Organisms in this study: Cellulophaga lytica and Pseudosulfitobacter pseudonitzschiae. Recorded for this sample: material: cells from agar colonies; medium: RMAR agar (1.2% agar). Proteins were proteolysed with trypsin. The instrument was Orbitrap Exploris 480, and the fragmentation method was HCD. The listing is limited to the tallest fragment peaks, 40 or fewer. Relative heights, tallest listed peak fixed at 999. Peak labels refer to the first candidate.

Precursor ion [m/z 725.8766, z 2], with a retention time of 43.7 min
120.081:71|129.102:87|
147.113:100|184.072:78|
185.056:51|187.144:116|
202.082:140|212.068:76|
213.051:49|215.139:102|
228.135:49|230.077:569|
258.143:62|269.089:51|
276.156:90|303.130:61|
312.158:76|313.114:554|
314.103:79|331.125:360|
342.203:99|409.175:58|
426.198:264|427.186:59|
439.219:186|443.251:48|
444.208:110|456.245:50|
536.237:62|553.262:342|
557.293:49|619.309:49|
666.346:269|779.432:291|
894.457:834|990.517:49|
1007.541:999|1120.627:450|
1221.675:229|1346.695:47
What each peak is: 147.113 = y1 +K | 276.156 = y2 +E | 439.219 = y3 +Y | 553.262 = y4 +N | 666.346 = y5 +L | 779.432 = y6 +L | 894.457 = y7 +D | 1007.541 = y8 +L | 1120.627 = y9 +L | 1221.675 = y10 +T | 230.077 = b2 +ND | 331.125 = b3 +T | 444.208 = b4 +L | 557.293 = b5 +L | 129.102 = y1-H2O | 258.143 = y2-H2O | 536.237 = y4-NH3 | 990.517 = y8-NH3 | 212.068 = b2-H2O | 213.051 = b2-NH3 | 313.114 = b3-H2O | 426.198 = b4-H2O | 427.186 = b4-NH3 | 202.082 = a2 | 303.130 = a3 | 187.144 = internal TL-CO | 215.139 = internal TL | 228.135 = internal LN | 342.203 = internal LLD | 443.251 = internal DTLL | 456.245 = internal DLLN
Possible identities:
1) NDTLLDLLNYEK 0.99
Modifications: none
Chemical formula: C64H103N15O23
Mass error: +2.4 ppm
Matched intensity: 92%
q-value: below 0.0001
Source protein: Phosphohexomutase (Celly_0511, F0RA17)
Species: Cellulophaga lytica